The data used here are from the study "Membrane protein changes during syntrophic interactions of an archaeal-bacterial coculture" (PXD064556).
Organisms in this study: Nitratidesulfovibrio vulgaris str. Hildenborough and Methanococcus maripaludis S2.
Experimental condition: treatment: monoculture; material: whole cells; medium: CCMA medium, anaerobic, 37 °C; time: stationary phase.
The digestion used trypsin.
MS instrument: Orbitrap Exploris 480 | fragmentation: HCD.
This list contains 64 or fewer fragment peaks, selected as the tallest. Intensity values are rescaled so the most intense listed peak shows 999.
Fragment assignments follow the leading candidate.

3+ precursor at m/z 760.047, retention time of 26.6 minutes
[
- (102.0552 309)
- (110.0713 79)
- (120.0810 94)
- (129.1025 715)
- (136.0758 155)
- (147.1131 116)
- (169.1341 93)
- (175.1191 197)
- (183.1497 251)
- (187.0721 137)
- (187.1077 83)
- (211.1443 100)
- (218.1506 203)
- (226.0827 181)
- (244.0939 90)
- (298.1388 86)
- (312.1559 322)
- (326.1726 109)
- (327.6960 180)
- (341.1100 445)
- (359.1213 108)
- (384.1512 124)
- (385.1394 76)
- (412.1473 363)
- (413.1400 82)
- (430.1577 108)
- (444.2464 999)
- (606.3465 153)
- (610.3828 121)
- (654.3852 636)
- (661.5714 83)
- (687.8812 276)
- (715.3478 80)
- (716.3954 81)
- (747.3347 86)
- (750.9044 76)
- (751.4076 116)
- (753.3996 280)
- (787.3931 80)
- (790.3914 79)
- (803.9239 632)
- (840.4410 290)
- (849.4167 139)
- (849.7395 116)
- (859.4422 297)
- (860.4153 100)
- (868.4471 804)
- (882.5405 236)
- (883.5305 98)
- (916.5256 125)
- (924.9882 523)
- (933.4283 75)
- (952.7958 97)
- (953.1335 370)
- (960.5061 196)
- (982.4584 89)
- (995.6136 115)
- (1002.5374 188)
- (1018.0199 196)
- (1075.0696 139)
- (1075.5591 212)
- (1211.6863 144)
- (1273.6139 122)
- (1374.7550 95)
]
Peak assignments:
y1 175.1191
y5 610.3828
y9 995.6136
y11 1211.6863
y11^2+ 606.3465
y12 1374.7550
y12^2+ 687.8812
y13^2+ 753.3996
y14^2+ 803.9239
y15^2+ 868.4471
y16^2+ 924.9882
y17^2+ 960.5061
y18^2+ 1018.0199
b2 244.0939
b3 359.1213
b4 430.1577
y15-H2O^2+ 859.4422
b2-H2O 226.0827
b3-H2O 341.1100
b4-H2O 412.1473
a1 102.0552
int(DA) 187.0721
H immonium 110.0713
Y immonium 136.0758
Suggested sequence: ENDALETMYSEIGSKHAVKR (0.99)
Modified residues: none; Elemental formula: C96H156N28O34S; Explained intensity: 45%; Source protein: Large ribosomal subunit protein eL20 (rpl18a, Q6M157); Position in protein: 29-48; Observed mass: 2277.119 Da; Residues the ladder does not order: E1-N2, S10-E11, I12-K15, H16-K19